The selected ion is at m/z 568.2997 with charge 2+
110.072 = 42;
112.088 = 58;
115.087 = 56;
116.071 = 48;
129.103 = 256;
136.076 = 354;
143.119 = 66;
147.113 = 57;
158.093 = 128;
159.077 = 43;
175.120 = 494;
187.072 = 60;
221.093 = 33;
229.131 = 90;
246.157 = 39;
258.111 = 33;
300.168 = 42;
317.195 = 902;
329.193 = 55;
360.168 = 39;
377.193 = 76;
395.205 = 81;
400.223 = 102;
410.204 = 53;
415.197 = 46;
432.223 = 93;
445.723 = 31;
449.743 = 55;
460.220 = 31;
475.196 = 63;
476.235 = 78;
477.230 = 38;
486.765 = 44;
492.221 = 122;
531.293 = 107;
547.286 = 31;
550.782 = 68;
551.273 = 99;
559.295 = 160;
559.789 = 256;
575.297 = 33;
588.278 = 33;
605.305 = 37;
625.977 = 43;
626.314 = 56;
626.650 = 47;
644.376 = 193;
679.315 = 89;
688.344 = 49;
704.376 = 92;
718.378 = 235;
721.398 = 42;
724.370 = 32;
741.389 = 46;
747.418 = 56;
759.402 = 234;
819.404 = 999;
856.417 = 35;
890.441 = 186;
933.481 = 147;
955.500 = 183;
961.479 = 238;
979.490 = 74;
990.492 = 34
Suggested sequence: YGRDLVDAAR
Certainty: 99%
Molecular formula: C48H78N16O16; Calculated monoisotopic mass: 1134.5782 Da; Precursor error: +5.9 ppm; Matched intensity: 75%; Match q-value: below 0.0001; Precursor neutral mass: 1134.585 Da; Residues the ladder does not order: none
Ions assigned: 175.120 -> y1, 246.157 -> y2, 317.195 -> y3, 432.223 -> y4, 531.293 -> y5, 644.376 -> y6, 759.402 -> y7, 486.765 -> y9^2, 221.093 -> b2, 377.193 -> b3, 492.221 -> b4, 605.305 -> b5, 704.376 -> b6, 819.404 -> b7, 410.204 -> b7^2, 890.441 -> b8, 445.723 -> b8^2, 961.479 -> b9, 158.093 -> y1-NH3, 229.131 -> y2-NH3, 300.168 -> y3-NH3, 415.197 -> y4-NH3, 741.389 -> y7-H2O, 449.743 -> y8-NH3^2, 955.500 -> y9-NH3, 360.168 -> b3-NH3, 475.196 -> b4-NH3, 588.278 -> b5-NH3, 933.481 -> a9, 559.295 -> prec-H2O^2, 559.789 -> prec-NH3^2, 159.077 -> DA-CO internal, 187.072 -> DA internal, 258.111 -> DAA internal, 112.088 -> imm R-NH3, 136.076 -> imm Y

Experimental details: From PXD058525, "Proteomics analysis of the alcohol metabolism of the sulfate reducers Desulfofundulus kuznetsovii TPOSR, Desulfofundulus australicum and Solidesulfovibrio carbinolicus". The sample: material: cells; genotype: wild type; treatment: electron donor: methanol; dose: 20 mM; medium: sulfate basal medium with cobalt and vitamin B12; time: mid-exponential phase. Protease used: trypsin. Spectra were recorded on Orbitrap Exploris 480 using HCD fragmentation.